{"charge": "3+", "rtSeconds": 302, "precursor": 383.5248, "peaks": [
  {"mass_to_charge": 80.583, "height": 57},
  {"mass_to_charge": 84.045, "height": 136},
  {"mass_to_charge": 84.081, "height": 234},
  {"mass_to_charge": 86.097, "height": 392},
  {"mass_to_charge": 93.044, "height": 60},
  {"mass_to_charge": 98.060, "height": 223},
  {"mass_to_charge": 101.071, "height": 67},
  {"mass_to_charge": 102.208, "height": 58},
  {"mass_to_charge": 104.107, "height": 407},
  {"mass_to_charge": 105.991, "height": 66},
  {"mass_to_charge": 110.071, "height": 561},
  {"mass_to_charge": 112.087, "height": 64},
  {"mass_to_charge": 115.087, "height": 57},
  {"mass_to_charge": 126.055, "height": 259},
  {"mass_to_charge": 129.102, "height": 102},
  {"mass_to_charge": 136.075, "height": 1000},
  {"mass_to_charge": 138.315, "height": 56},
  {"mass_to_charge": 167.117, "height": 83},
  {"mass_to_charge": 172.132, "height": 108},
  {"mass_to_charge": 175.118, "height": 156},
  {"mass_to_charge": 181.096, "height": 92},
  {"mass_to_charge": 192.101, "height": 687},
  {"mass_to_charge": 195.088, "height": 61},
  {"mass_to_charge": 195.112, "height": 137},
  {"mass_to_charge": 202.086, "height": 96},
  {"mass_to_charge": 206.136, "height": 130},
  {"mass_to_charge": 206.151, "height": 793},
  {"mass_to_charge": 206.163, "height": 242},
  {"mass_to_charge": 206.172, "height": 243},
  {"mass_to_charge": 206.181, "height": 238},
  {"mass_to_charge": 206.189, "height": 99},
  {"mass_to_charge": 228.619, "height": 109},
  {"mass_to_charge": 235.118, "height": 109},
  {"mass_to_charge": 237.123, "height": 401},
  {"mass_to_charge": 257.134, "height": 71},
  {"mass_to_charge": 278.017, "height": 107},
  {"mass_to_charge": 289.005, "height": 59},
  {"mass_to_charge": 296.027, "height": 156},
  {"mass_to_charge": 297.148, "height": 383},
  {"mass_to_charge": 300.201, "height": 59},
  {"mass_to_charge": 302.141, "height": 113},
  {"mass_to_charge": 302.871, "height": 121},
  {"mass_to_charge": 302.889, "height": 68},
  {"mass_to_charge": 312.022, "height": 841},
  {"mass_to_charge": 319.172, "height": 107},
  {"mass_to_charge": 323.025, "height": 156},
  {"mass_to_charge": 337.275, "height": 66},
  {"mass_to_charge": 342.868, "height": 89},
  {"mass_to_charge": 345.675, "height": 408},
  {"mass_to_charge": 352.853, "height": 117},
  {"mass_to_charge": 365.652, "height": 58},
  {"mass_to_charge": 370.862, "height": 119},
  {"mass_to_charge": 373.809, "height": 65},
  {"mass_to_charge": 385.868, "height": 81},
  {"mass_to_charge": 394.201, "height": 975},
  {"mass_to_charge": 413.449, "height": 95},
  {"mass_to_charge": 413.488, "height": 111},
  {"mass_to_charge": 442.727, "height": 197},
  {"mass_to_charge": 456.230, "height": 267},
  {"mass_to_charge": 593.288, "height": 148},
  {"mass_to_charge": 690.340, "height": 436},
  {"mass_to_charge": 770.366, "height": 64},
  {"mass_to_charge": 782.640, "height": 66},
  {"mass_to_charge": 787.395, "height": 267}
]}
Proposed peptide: YTPPPHHSGR [firm]
Elemental formula: C51H73N17O14
Precursor mass error: +0.2 ppm
Matched intensity: 44%
Cleavages seen: 7 of 9
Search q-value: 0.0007
Precursor neutral mass: 1147.553 Da
Residues whose order the peaks leave open: Y1-T2, S8-G9
Fragment ions: 110.071 Imm-H, 112.087 Imm-R-NH3, 136.075 Imm-Y, 167.117 int. PP-CO, 175.118 y1, 195.112 int. PP, 228.619 y4++, 235.118 int. PH, 237.123 a2, 297.148 y5++, 319.172 y3, 345.675 y6++, 394.201 y7++, 442.727 y8++, 456.230 y4, 593.288 y5, 690.340 y6, 770.366 y7-NH3, 787.395 y7

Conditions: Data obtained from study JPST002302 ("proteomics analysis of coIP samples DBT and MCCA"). The origin of the sample is Mus musculus. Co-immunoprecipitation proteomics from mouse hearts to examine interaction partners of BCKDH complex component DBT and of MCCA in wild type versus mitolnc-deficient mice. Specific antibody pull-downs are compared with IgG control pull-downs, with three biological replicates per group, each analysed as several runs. Sample conditions: genotype: wild type; treatment: anti-MCCA antibody pull-down. The protease used was trypsin. For these measurements the instrument was Q Exactive and fragmentation was done by HCD.